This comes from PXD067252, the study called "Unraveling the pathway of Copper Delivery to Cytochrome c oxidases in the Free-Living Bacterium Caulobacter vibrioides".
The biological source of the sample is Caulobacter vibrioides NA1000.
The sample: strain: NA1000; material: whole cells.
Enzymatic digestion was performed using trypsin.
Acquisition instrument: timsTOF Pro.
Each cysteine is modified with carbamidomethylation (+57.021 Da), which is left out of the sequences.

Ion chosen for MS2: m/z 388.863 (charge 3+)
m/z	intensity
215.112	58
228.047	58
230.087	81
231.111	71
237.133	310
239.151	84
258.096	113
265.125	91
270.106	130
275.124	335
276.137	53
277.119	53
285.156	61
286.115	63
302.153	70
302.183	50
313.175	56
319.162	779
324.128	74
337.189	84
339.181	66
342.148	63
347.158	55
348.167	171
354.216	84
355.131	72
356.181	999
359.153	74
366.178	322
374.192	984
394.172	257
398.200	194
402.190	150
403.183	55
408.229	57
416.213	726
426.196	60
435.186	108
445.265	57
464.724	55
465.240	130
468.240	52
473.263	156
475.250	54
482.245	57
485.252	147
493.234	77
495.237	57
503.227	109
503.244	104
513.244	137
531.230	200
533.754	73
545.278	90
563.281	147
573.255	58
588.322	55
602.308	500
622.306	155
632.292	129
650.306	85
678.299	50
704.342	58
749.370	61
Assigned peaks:
  237.13 b(2)
  270.11 int(PDG)
  275.12 int(HH)
  277.12 int(EF)
  319.16 y(3)
  356.18 b(3)-H2O
  366.18 b(6)-H2O^2
  374.19 b(3)
  398.20 y(4)-H2O
  416.21 y(4)
  445.27 a(4)
  464.72 y(8)^2
  473.26 b(4)
  513.24 int(HVEF)
  545.28 y(5)-H2O
  563.28 y(5)
  602.31 b(5)
  749.37 b(6)
Peptide matches:
#1 VHHVEFPDGK [confident]
Modifications: none; Elemental formula: C53H77N15O15; Matched intensity: 60%; Cleavages seen: 6 of 9; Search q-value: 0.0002; Source protein: Adenosylhomocysteinase (ahcY, Q9ABH0); Residues: 356-365; Species: Caulobacter vibrioides; Neutral mass: 1163.567 Da